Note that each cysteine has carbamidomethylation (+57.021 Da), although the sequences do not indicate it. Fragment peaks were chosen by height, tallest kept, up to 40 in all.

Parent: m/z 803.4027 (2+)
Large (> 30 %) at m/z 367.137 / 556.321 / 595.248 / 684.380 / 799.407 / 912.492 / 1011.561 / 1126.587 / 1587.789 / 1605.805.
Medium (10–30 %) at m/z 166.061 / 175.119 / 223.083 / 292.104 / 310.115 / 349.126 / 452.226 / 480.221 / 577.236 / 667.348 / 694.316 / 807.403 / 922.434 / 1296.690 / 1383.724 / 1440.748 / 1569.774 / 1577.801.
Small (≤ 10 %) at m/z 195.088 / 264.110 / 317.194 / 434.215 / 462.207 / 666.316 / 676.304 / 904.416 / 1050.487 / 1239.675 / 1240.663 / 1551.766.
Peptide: [Formyl]-HGSGIDVIDQPAAAAR
Chance of being right: 90%
PTMs: formylation on the N-terminus
Mass error: +0.1 ppm
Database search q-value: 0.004
Neutral mass: 1604.791 Da
Stretches of unproven order: P11-A13
What each peak is: 166.06 b1+ | 175.12 y1+ | 195.09 a2+ | 223.08 b2+ | 292.10 b3-H2O+ | 310.12 b3+ | 317.19 y3+ | 349.13 b4-H2O+ | 367.14 b4+ | 452.23 a5+ | 462.21 b5-H2O+ | 480.22 b5+ | 556.32 y6+ | 577.24 b6-H2O+ | 595.25 b6+ | 667.35 y7-NH3+ | 676.30 b7-H2O+ | 684.38 y7+ | 694.32 b7+ | 799.41 y8+ | 807.40 b8+ | 904.42 b9-H2O+ | 912.49 y9+ | 922.43 b9+ | 1011.56 y10+ | 1050.49 b10+ | 1126.59 y11+ | 1239.68 y12+ | 1296.69 y13+ | 1383.72 y14+ | 1440.75 y15+ | 1605.81 prec+

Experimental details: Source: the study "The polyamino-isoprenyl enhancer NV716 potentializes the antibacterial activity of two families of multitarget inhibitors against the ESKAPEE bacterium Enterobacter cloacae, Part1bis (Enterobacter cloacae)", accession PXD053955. The sample was obtained from Enterobacter cloacae. Digestion: trypsin. Analysis was carried out on Q Exactive Plus. Peaks come from MaxQuant's processed lists, in which most multiply charged fragments are given as 1+.